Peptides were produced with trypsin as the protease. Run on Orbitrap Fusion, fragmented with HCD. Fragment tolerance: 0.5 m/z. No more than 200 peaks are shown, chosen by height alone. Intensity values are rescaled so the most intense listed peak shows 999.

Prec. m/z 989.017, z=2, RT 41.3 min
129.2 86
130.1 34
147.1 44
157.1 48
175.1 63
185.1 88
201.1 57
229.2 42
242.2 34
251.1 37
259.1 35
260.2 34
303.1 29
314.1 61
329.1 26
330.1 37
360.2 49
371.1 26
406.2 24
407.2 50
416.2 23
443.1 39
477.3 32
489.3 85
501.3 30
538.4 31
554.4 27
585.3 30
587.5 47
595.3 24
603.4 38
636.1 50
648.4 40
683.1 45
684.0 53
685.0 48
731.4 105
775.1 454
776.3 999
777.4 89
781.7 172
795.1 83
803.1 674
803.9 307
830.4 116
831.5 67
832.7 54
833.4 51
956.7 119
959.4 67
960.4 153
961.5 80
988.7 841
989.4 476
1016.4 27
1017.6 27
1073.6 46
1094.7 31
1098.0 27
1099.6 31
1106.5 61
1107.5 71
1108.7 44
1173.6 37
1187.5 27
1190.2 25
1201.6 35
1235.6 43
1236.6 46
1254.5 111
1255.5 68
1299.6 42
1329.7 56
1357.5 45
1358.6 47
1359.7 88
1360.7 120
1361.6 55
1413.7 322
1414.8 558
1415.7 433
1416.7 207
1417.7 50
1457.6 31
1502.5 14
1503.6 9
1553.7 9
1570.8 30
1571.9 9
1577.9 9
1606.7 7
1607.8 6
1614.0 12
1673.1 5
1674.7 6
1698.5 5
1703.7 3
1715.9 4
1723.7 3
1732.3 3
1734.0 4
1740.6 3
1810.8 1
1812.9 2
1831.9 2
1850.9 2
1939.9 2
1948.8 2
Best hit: FMQLQQQISAERLQEK
ID confidence: strong
Competing matches: none
Mods: none | Calculated monoisotopic mass: 1976.0149 Da | Share of listed intensity explained: 19% | Bond coverage: 7 of 15 | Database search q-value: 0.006
Explained peaks: 129.2 -> y1-H2O | 147.1 -> y1 | 251.1 -> a2 | 259.1 -> y2-NH3 | 407.2 -> b3 | 648.4 -> b5 | 776.3 -> b6 | 777.4 -> b6 isotope | 960.4 -> y8 | 961.5 -> y8 isotope | 1073.6 -> y9 | 1201.6 -> y10 | 1329.7 -> y11 | 1457.6 -> y12 | 1570.8 -> y13 | 1571.9 -> y13 isotope